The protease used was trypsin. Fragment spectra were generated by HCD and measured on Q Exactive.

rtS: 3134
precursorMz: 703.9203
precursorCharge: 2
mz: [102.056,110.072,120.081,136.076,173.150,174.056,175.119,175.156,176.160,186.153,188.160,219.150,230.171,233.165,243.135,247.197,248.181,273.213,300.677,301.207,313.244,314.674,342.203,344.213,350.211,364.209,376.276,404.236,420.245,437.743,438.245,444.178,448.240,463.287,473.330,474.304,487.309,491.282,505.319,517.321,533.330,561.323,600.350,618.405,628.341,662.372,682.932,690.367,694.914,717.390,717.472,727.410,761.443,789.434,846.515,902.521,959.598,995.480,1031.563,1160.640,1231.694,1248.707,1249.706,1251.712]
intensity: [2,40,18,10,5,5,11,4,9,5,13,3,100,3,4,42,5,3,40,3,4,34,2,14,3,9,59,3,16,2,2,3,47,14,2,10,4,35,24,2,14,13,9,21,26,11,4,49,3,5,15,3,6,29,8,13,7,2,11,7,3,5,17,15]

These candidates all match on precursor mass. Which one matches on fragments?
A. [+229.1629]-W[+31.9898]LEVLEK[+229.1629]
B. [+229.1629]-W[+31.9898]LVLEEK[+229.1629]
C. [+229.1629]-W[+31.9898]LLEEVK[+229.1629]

A fits best. In terms of matched b and y ions, the counts are 12 for A, 8 for B and 6 for C.

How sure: highly likely, 90%
Annotated peaks: immonium E (102.056); tag ion (230.171); int. LEV (342.203); y1 (376.276); a1 (420.245); b1 (448.240); y2-H2O (487.309); y2 (505.319); a2 (533.330); b2 (561.323); y3 (618.405); a3 (662.372); b3 (690.367); precursor-H2O²⁺ (694.914); y4 (717.472); a4 (761.443); b4 (789.434); y5 (846.515); b5 (902.521); y6 (959.598); b6 (1031.563)